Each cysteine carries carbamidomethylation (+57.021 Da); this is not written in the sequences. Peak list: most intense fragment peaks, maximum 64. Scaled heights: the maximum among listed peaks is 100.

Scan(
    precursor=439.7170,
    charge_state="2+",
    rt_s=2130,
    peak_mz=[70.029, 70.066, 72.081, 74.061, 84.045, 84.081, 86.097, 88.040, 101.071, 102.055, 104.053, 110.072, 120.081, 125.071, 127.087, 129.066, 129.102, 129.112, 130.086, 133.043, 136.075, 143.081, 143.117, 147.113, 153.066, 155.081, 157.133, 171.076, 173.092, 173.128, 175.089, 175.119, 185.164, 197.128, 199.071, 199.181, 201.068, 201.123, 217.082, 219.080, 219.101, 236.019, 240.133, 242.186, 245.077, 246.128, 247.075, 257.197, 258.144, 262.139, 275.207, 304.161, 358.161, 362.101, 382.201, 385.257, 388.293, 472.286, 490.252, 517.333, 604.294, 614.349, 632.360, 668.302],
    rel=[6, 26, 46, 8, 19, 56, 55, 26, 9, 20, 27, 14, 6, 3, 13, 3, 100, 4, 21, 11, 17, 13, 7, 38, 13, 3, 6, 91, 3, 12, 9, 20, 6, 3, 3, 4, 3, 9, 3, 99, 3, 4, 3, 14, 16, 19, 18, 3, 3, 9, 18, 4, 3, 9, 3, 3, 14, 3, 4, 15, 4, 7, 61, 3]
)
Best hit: DMDELKK [almost certain, 99%]
PTMs: none; Chemical formula: C36H63N9O14S; Calculated monoisotopic mass: 877.4215 Da; Error: -2.4 ppm; Bond coverage: 6 of 6; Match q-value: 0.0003; Protein match: Sodium/potassium-transporting ATPase subunit alpha-1 (Atp1a1, Q8VDN2); Measured neutral mass: 877.419 Da; Residues the ladder does not order: none
Fragment assignments: y1-H2O at 129.102, a2 at 219.080, y5 at 632.360, imm K-NH3 at 84.081, imm L/I at 86.097, y1 at 147.113, imm M at 104.053, a1 at 88.040, y1-NH3 at 130.086, imm E at 102.055, imm E-H2O at 84.045, b2 at 247.075, y2 at 275.207, y4 at 517.333, y3 at 388.293, b3 at 362.101, y5-H2O at 614.349, y2-H2O at 257.197, y6++ at 382.201, DEL internal at 358.161

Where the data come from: The biological material was derived from Mus musculus. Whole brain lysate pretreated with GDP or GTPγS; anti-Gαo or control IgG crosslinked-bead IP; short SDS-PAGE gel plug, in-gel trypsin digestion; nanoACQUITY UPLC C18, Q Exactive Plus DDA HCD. The sample: material: whole brain lysate immunoprecipitate; treatment: control IgG IP; extract: gel plug in-gel tryptic digest. Cleaved with trypsin. Instrument: Q Exactive Plus.